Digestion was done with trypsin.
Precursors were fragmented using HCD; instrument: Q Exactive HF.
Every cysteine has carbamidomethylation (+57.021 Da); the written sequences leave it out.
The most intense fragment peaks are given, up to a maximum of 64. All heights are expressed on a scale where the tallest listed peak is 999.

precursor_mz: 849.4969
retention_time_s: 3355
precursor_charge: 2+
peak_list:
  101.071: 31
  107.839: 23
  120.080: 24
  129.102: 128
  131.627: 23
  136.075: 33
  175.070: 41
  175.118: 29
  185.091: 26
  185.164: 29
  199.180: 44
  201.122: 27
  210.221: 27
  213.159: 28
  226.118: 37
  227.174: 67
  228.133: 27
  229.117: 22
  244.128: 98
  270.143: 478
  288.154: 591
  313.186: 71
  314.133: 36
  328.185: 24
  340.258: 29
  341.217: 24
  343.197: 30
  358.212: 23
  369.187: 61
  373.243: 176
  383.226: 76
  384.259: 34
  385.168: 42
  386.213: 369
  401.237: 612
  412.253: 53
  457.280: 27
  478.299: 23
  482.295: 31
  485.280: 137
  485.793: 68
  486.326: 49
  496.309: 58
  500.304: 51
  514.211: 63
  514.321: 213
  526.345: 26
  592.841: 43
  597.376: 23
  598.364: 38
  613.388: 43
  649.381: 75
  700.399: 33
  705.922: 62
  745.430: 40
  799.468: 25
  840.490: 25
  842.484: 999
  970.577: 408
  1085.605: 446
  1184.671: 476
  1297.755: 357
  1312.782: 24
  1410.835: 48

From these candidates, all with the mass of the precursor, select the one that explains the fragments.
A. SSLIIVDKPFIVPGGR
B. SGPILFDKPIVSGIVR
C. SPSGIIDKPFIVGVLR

Select A (SSLIIVDKPFIVPGGR).

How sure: 0.99
Annotation:
842.484 y8
401.237 b4
288.154 b3
270.143 b3-H2O
1184.671 y11
1085.605 y10
970.577 y9
386.213 y4
1297.755 y12
514.321 b5
373.243 a4
485.280 y5
244.128 internal DK
383.226 b4-H2O
649.381 y12²⁺
485.793 y9²⁺
227.174 internal LI
705.922 y13²⁺
369.187 y4-NH3
496.309 b5-H2O
486.326 a5
1410.835 y13
199.180 internal LI-CO
592.841 y11²⁺
613.388 b6
175.070 b2
745.430 y7
598.364 y6
343.197 internal VDK
175.118 y1
340.258 internal LII
185.164 internal IV-CO
213.159 internal IV
457.280 internal PFIV
201.122 internal SL
840.490 precursor-H2O²⁺
1312.782 b12
328.185 internal IVD
120.080 immonium F
358.212 internal PFI